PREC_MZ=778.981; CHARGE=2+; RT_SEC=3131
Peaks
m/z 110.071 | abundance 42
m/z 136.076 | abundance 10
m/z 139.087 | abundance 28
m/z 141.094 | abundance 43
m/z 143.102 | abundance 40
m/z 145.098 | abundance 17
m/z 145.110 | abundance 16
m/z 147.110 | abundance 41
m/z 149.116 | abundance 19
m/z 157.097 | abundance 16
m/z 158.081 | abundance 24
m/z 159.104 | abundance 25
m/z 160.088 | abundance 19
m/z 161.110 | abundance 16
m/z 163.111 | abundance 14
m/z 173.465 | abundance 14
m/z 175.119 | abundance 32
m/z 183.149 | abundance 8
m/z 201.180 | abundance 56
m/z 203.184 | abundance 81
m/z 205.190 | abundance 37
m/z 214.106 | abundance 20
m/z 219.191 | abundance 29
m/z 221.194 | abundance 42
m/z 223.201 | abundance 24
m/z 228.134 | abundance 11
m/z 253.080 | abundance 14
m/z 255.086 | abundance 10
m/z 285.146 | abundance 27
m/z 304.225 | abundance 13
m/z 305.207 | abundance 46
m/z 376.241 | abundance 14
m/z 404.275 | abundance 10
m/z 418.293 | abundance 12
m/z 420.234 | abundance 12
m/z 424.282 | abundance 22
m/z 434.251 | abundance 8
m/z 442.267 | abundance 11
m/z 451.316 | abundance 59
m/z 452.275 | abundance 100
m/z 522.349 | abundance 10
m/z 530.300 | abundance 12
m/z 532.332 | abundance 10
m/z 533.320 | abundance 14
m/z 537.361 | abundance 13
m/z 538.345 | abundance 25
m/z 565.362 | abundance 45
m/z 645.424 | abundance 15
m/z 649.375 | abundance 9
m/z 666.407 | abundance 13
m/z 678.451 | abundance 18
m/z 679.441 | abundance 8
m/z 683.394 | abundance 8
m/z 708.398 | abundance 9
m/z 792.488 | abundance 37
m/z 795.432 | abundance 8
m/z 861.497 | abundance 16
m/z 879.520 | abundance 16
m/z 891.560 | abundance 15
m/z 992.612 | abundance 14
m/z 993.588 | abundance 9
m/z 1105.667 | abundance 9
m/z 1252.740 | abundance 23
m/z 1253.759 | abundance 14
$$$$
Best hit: [iTRAQ8plex]-FILNVQSK[iTRAQ8plex] - very strong, 99%
Chemical formula: C58[13C]14H121N17[15N]2O18
Theoretical neutral mass: 1555.9547 Da
Explained intensity: 28%
Cleavages seen: 7 of 7
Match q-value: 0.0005
Residues the ladder does not order: none
Labelled peaks: {"a1": 424.28, "y1": 451.32, "b1": 452.28, "a2": 537.36, "y2": 538.35, "b2": 565.36, "y3-NH3": 649.38, "y3": 666.41, "b3": 678.45, "b4": 792.49, "y5-H2O": 861.50, "y5": 879.52, "b5": 891.56, "y6": 992.61, "y7": 1105.67}

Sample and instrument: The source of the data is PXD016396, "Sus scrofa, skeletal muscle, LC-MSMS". The biological material was derived from Sus scrofa domesticus. The sample: run type: fraction series; strain: Duroc x Landrace x Large White crossbred; material: longissimus dorsi skeletal muscle; multiplexed diets: control (1.31% lysine), lysine deficiency (0.83% lysine), lysine rescue, pooled reference; fraction: 10. Proteins were subjected to digestion with trypsin. Fragment spectra were generated by HCD and measured on Orbitrap Fusion.